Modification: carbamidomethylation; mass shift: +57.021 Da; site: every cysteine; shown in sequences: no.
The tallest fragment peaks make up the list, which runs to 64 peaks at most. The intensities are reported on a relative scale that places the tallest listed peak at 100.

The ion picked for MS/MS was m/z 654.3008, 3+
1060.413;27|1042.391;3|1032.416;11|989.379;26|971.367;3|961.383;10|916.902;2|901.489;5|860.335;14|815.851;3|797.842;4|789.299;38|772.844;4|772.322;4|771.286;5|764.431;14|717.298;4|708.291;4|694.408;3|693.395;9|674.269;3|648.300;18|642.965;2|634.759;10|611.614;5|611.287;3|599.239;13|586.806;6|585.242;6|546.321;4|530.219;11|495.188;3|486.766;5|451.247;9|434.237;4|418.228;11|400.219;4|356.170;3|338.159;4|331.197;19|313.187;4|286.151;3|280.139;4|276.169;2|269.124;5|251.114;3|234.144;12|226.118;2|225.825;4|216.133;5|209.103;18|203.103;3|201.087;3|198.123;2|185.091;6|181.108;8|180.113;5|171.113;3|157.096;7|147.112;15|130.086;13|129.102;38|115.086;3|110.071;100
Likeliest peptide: EREDSGDAEAHAFKSPSK [high, 99%]
Modified residues: none
Calculated monoisotopic mass: 1959.8922 Da
Precursor error: -5.9 ppm
Share of listed intensity explained: 89%
Bonds covered: 15 of 17
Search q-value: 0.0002
Organism: Homo sapiens
Stretches of unproven order: E3-D4, S5-G6
Peaks accounted for: immonium H at 110.071, y1-H2O at 129.102, y1-NH3 at 130.086, y1 at 147.112, y3-H2O++ at 157.096, internal-AH-CO at 181.108, internal-SP at 185.091, internal-AE at 201.087, internal-AH at 209.103, y2-H2O at 216.133, y2 at 234.144, b2-NH3 at 269.124, internal-FK at 276.169, internal-AHA at 280.139, b2 at 286.151, y3-H2O at 313.187, y3 at 331.197, internal-HAF at 356.170, y4-H2O at 400.219, y4 at 418.228, internal-AFKS at 434.237, y8++ at 451.247, y9++ at 486.766, b9++ at 495.188, b4 at 530.219, y5 at 546.321, y11++ at 586.806, b11++ at 599.239, y17+++ at 611.287, b12++ at 634.759, parent-H2O+++ at 648.300, b6 at 674.269, y6 at 693.395, b13++ at 708.291, y7 at 764.431, b7-H2O at 771.286, b7 at 789.299, b15++ at 815.851, b8 at 860.335, y8 at 901.489, a9 at 961.383, b9-H2O at 971.367, b9 at 989.379, a10 at 1032.416, b10 at 1060.413

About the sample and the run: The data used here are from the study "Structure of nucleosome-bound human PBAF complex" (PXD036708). The origin of the sample is Homo sapiens. Sample details: strain: Expi293F; material: purified recombinant PBAF complex bound to acetylated nucleosome; treatment: DSS cross-linking with ADP-BeF3. The proteins underwent trypsin digestion. Precursors were fragmented using HCD; instrument: Q Exactive.